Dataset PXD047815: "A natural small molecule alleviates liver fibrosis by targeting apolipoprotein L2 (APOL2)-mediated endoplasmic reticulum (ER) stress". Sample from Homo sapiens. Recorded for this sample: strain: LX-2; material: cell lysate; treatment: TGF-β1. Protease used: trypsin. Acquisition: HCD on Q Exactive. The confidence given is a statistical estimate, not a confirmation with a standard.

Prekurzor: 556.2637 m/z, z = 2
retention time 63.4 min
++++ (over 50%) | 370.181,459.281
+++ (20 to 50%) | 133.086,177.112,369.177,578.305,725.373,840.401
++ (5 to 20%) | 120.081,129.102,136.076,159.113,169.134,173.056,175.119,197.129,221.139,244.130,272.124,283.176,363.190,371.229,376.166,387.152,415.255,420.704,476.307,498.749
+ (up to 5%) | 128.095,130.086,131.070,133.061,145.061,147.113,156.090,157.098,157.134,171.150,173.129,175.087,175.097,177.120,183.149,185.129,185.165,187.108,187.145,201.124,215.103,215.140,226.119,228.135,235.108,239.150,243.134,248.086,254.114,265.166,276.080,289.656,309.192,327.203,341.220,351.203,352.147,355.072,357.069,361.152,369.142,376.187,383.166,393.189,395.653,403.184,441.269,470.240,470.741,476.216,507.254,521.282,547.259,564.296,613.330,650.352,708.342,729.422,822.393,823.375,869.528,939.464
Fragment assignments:
y1: 175.119
y2: 393.189
y3: 521.282
y4: 578.305
y4 2+: 289.656
y5: 725.373
y5 2+: 363.190
y6: 840.401
y6 2+: 420.704
y7: 939.464
y7 2+: 470.240
y8 2+: 498.749
b2: 173.056
b3: 272.124
b4: 387.152
y2-NH3: 376.166
y5-NH3: 708.342
y6-H2O: 822.393
y6-NH3: 823.375
b3-H2O: 254.114
b4-H2O: 369.142
a2: 145.061
a3: 244.130
precursor-H2O 2+: 547.259
immonium F: 120.081
y7 2+ isotope: 470.741
Best candidate: DGVDFGKW[Dioxidation]R
Confidence: 0.90
Lower-ranked matches: n/a
PTMs: dioxidation on W8
Error: +3.1 ppm
Intensity explained: 34%
Cleavages seen: 8 of 8
Taxon: Homo sapiens
Stretches of unproven order: none